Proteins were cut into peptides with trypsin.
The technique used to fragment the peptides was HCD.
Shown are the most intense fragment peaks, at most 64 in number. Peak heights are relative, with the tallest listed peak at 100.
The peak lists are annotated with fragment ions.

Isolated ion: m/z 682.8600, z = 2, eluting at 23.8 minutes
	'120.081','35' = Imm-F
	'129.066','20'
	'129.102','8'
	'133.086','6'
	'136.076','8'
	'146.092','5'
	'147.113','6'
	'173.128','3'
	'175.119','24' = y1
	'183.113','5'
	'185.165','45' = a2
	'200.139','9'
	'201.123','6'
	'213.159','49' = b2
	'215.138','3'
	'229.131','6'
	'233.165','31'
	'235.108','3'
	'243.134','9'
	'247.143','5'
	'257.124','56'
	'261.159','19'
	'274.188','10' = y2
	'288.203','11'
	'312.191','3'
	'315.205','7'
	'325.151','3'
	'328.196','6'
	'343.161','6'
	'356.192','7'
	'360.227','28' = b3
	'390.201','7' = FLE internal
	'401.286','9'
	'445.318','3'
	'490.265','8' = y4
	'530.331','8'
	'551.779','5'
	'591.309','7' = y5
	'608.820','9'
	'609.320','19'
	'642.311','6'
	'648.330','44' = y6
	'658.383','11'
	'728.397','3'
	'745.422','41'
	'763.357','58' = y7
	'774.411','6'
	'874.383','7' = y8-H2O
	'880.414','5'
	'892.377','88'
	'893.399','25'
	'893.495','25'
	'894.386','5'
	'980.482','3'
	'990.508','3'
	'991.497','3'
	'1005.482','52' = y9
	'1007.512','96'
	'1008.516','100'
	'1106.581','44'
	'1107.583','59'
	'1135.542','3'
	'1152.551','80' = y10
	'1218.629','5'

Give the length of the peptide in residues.
Its length is 12 residues.

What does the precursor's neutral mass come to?
By the relation M = (m/z − 1.00728) × 2, M is 1363.705 Da.

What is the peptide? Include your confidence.
LVFLEDGTSQ[Deamidated]VR
Probability correct: 99%

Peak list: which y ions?
y1, y2, y4, y5, y6, y7, y9 and y10.